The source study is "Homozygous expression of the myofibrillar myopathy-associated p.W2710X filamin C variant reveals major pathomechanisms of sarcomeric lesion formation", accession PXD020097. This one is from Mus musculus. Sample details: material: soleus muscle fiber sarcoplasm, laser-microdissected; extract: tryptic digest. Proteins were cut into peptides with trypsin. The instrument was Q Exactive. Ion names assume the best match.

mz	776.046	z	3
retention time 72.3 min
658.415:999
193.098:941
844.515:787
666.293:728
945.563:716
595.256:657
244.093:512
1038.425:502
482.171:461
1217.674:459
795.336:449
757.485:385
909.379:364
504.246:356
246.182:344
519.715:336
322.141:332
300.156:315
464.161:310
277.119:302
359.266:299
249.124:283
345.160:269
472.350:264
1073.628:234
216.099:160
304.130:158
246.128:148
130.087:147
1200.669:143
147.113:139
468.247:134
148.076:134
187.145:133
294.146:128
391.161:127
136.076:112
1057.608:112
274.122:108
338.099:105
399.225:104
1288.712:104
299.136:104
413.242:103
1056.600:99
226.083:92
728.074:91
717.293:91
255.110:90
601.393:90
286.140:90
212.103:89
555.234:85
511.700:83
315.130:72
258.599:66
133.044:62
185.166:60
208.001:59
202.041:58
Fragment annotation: 130.087 = y1-17 | 133.044 = imm. C(cam) | 136.076 = imm. Y | 147.113 = y1 | 193.098 = a1 | 216.099 = internal SQ | 226.083 = internal EN-18 | 244.093 = internal EN | 246.128 = internal C[+57.0215]L-28 | 246.182 = y2 | 274.122 = internal C[+57.0215]L | 286.140 = internal VGE | 294.146 = a2 | 300.156 = internal GEL | 304.130 = b2-18 | 315.130 = internal AEN | 322.141 = b2 | 345.160 = internal C[+57.0215]LA | 359.266 = y3 | 399.225 = internal VGEL | 413.242 = internal GELI | 464.161 = b3-18 | 472.350 = y4 | 482.171 = b3 | 595.256 = b4 | 601.393 = y5 | 658.415 = y6 | 666.293 = b5 | 757.485 = y7 | 795.336 = b6 | 844.515 = y8 | 909.379 = b7 | 945.563 = y9 | 1038.425 = b8 | 1056.600 = y10-17 | 1057.608 = y10-17 isotope | 1073.628 = y10 | 1217.674 = y12 | 1288.712 = y13
Interpretation: [+57.0215]-YTC[+57.0215]LAENEAGSQTSVGELIVK, 0.75; something unlisted, 0.25